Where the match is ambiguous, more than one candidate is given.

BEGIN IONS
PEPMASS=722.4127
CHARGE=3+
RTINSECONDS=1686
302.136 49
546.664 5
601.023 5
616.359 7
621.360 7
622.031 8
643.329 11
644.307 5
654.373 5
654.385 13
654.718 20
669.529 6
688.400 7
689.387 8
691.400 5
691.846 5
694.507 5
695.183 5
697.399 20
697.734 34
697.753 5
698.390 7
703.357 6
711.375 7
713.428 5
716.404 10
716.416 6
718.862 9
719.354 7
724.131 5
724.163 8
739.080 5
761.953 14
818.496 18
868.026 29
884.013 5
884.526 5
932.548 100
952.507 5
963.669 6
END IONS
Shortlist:
  VPETGRKDTVVKVLIVEPEG	possible, 60%
Neutral mass: 2164.216 Da
Assignments: y3 at 302.136; y6 at 643.329; y19 3+ at 689.387; prec-H2O 3+ at 716.404; b14 2+ at 761.953; b15 2+ at 818.496; b16 2+ at 868.026; b17 2+ at 932.548

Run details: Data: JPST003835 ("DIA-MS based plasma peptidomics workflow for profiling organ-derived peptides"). Species of origin: Mus musculus. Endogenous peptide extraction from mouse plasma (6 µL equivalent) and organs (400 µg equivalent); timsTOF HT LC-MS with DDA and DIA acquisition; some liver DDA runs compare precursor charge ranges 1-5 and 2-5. Conditions of this sample: material: liver; extract: endogenous peptide extract. The analysis was done without digesting the sample with a protease. Instrument of acquisition: timsTOF HT.